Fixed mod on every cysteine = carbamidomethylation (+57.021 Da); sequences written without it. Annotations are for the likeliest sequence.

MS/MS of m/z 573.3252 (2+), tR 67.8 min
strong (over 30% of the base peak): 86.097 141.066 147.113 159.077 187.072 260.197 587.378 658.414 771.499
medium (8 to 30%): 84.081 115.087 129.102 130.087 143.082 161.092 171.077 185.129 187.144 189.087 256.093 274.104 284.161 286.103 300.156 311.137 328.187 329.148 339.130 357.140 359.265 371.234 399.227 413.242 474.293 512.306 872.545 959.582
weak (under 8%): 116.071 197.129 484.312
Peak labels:
imm(K-NH3) 84.081
imm(L/I) 86.097
y(1)-H2O 129.102
y(1)-NH3 130.087
y(1) 147.113
a(2) 159.077
int. ST-CO 161.092
int. ST-H2O 171.077
int. LA 185.129
b(2) 187.072
int. ST 189.087
b(3)-H2O 256.093
y(2) 260.197
b(3) 274.104
int. ALD 300.156
int. LDV 328.187
b(4)-H2O 357.140
y(3) 359.265
int. ALDV 399.227
int. LALD 413.242
y(4) 474.293
y(5) 587.378
y(6) 658.414
y(7) 771.499
y(8) 872.545
y(9) 959.582
Best candidate: ADSTLALDVLK, probability 99%
Chemical formula: C50H88N12O18 | Theoretical neutral mass: 1144.6340 Da | Explained intensity: 78% | Cleavages seen: 9 of 10 | Order not shown by the fragments: A1-D2

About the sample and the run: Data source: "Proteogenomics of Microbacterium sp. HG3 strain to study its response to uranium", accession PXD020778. Source organism: Microbacterium sp. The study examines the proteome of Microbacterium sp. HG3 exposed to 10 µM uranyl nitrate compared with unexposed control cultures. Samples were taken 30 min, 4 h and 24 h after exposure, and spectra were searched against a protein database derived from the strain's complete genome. Sample conditions: strain: HG3. Cleaved with trypsin. The peptides were measured on Q Exactive HF.